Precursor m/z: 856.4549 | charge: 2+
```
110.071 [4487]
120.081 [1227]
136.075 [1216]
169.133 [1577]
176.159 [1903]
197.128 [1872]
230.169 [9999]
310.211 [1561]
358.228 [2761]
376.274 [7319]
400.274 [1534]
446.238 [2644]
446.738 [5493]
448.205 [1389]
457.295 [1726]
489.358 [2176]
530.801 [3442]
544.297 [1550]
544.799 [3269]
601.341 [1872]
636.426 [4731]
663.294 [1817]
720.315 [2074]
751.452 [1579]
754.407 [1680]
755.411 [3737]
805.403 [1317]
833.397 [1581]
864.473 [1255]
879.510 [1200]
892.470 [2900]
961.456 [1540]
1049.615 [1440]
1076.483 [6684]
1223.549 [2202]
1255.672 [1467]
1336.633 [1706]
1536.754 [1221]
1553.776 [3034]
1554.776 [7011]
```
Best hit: (tmt)-GC(cam)SQ(deam)GLQDFIK(tmt) (50%)
Precursor neutral mass: 1710.895 Da
Peak identities:
376.274: y1 +K(tmt)
489.358: y2 +I
636.426: y3 +F
751.452: y4 +D
879.510: y5 +Q
1049.615: y7 +GL
663.294: b4
720.315: b5 +G
833.397: b6 +L
961.456: b7 +Q
1076.483: b8 +D
1223.549: b9 +F
1336.633: b10 +I
805.403: a6
120.081: immonium F
230.169: cleaved tag

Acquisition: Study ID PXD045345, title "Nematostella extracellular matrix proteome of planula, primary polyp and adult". Sample source (organism): Nematostella vectensis. Sample conditions: material: decellularized mesoglea (extracellular matrix). Digested with trypsin. Instrument of acquisition: Q Exactive.